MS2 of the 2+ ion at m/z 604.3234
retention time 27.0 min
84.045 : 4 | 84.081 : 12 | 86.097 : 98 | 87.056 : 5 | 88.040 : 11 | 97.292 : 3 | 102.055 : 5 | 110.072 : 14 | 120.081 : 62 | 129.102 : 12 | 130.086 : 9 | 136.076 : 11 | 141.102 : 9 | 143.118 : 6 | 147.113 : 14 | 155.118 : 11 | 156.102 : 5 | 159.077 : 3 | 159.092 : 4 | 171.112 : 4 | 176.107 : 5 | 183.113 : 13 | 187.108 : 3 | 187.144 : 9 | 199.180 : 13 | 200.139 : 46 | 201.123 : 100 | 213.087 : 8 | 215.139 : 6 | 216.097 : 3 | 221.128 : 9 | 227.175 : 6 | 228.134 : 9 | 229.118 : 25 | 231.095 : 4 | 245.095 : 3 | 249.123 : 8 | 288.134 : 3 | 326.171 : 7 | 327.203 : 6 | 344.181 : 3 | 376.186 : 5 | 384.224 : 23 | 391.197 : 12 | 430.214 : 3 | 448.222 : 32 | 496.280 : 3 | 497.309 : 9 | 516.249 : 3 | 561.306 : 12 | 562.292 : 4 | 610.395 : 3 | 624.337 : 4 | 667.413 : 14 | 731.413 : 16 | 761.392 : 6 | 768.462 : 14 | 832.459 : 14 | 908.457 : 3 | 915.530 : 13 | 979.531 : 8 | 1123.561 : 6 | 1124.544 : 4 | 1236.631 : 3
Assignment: DIFTGLIGPM(ox)K (confidence 99%)
Modifications: oxidation on M10; Chemical formula: C55H90N12O16S; Calculated mass: 1206.6318 Da; Error: +0.3 ppm; Taxon: Homo sapiens; Residues whose order the peaks leave open: D1-I2, G5-L6, P9-M10
Explained peaks: imm. K-NH3 84.081; imm. L/I 86.097; a1 88.040; imm. F 120.081; y1-H2O 129.102; y1-NH3 130.086; GL-CO internal 143.118; y1 147.113; TG internal 159.077; GL internal 171.112; LI-CO internal 199.180; a2 201.123; FT-CO internal 221.128; LI internal 227.175; b2 229.118; PM(ox) internal 245.095; FT internal 249.123; y3-CH4SO 327.203; b3 376.186; y4-CH4SO 384.224; y3 391.197; y4-H2O 430.214; y4 448.222; y5-CH4SO 497.309; b5-H2O 516.249; y5 561.306; y6-CH4SO 610.395; y7-CH4SO 667.413; y7 731.413; y8-CH4SO 768.462; y8 832.459; y9-CH4SO 915.530; y9 979.531

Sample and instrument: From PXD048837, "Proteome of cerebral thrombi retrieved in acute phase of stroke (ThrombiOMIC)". Species: Homo sapiens. Conditions of this sample: material: cerebral thrombus; clinical group: acute ischemic stroke with large vessel occlusion; treatment: mechanical thrombectomy; extract: gel portion 130-40 kDa, in-gel tryptic digest. Protein cleavage by trypsin. The measurements used Q Exactive as the mass spectrometer and HCD for fragmentation.